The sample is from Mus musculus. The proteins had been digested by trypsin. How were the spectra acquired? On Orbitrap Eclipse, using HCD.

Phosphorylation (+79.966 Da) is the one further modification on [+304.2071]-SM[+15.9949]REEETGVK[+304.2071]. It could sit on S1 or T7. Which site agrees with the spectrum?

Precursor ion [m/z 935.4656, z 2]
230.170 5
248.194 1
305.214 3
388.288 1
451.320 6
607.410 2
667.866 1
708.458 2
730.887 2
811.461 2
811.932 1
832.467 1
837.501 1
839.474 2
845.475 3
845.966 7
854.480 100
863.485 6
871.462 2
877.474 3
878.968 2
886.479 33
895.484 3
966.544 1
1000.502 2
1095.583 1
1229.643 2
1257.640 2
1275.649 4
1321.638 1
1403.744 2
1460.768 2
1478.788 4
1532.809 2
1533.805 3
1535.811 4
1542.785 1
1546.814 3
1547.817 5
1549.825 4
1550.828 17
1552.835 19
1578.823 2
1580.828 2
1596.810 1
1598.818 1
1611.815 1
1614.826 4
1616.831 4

Fits S1, not T7: y4 at 708.458, y6 at 966.544 and y7 at 1095.583. [+304.2071]-S[+79.9663]M[+15.9949]REEETGVK[+304.2071], with S1 as the site.

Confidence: 0.99
Annotated peaks: 305.214 tag ion | 451.320 y1 | 607.410 y3 | 708.458 y4 | 837.501 y5 | 886.479 parent-H3PO4++ | 966.544 y6 | 1095.583 y7 | 1321.638 b9-H3PO4